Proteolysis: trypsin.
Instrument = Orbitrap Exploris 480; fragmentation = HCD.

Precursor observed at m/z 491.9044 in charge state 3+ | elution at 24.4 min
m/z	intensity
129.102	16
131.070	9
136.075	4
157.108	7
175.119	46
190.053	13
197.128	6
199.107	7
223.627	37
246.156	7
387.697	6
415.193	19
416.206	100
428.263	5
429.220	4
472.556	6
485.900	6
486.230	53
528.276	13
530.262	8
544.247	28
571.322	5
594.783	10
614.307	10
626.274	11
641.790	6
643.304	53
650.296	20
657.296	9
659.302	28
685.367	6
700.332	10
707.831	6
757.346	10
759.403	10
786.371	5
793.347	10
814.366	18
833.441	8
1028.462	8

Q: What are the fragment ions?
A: 175.119 -> y1 +R, 223.627 -> y3^2 +RD, 387.697 -> y7^2, 416.206 -> y8^2 +G, 530.262 -> y10^2 +LD, 594.783 -> y11^2 +E, 659.302 -> y12^2 +E, 415.193 -> b3 +REE, 528.276 -> b4 +L, 643.304 -> b5 +D, 757.346 -> b7 +GG, 814.366 -> b8 +G, 1028.462 -> b10 +VD, 650.296 -> b12^2 +RD, 157.108 -> y1-18, 429.220 -> y3-17, 544.247 -> y4-17, 626.274 -> b5-17, 641.790 -> b12-17^2, 786.371 -> a8, 485.900 -> parent-18^3, 486.230 -> parent-17^3

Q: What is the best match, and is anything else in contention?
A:
1. REELDGGGVDRDR	high

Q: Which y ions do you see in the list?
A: y1, y3, y7, y8, y10, y11 and y12.

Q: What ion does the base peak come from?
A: mz=416.206; ion=y8^2; description=the last 8 residues (GGGVDRDR), charge 2+

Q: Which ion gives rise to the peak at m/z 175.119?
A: m/z 175.119 is due to y1, that is, the last residue (R), charge 1+.

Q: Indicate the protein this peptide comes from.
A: Uncharacterized protein (AXG93_312s1090, A0A176W6C9), residues 174 to 186.